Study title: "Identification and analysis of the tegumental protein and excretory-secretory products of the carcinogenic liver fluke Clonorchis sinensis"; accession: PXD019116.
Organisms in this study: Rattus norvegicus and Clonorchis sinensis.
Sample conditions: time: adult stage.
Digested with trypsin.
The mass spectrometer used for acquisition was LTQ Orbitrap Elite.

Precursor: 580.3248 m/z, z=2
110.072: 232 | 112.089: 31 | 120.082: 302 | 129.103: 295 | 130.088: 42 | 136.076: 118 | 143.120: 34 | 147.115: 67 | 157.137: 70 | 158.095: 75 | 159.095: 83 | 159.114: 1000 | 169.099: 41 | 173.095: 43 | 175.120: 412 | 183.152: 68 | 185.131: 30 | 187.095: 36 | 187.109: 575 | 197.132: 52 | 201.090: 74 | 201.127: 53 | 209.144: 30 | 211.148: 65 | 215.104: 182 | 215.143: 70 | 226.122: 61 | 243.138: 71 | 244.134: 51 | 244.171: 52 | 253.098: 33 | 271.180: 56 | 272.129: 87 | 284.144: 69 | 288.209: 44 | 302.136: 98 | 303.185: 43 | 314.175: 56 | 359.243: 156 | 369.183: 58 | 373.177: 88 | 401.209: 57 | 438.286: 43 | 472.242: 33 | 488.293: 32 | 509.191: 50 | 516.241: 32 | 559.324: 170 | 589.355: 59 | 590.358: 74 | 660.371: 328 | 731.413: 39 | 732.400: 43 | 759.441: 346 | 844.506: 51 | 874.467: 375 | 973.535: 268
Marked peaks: y1 +R at 175.120, y3 +AL at 359.243, y5 +AE at 559.324, y6 +T at 660.371, y7 +V at 759.441, y8 +D at 874.467, y9 +V at 973.535, b2 +SV at 187.109, b4 +VD at 401.209, y1-NH3 at 158.095, y2-NH3 at 271.180, b2-H2O at 169.099, a2 at 159.114, int(TA) at 173.095, int(AL) at 185.131, int(AE) at 201.090, int(VD) at 215.104, int(TAE) at 302.136, int(VVD) at 314.175, int(TAEA) at 373.177, imm(R-NH3) at 112.089
Candidates:
1. SVVDVTAEALR, 0.99
PTMs: none; Molecular formula: C49H86N14O18; Calculated monoisotopic mass: 1158.6245 Da; Precursor mass error: +9.1 ppm; Share of listed intensity explained: 63%; Backbone bonds with an ion: 7 of 10; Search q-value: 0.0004; Measured neutral mass: 1158.635 Da